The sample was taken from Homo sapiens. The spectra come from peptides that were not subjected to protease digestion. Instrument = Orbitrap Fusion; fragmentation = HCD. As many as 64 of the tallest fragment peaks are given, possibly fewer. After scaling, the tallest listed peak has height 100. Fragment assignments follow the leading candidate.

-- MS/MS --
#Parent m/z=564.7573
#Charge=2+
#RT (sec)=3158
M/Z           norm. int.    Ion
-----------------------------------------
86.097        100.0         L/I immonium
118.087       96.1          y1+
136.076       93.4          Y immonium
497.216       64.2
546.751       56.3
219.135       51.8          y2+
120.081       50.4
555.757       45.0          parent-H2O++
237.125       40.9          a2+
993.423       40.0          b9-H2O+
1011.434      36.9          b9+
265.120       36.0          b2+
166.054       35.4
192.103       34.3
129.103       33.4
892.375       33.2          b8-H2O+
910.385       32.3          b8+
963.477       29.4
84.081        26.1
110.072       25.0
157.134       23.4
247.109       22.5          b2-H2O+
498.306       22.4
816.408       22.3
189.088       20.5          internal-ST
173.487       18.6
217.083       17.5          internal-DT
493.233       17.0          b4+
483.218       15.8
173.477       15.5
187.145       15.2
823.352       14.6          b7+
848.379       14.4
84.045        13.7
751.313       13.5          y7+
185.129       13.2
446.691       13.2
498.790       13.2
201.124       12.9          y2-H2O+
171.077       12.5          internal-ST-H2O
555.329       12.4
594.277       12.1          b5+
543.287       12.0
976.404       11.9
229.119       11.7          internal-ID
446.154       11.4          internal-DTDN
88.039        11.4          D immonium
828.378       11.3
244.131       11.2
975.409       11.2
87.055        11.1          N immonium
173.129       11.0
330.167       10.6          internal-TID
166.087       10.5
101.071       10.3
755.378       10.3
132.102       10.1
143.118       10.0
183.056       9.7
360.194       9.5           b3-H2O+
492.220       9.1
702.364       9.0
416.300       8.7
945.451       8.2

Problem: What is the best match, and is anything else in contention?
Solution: YTIDTDNSTV
Confidence: confident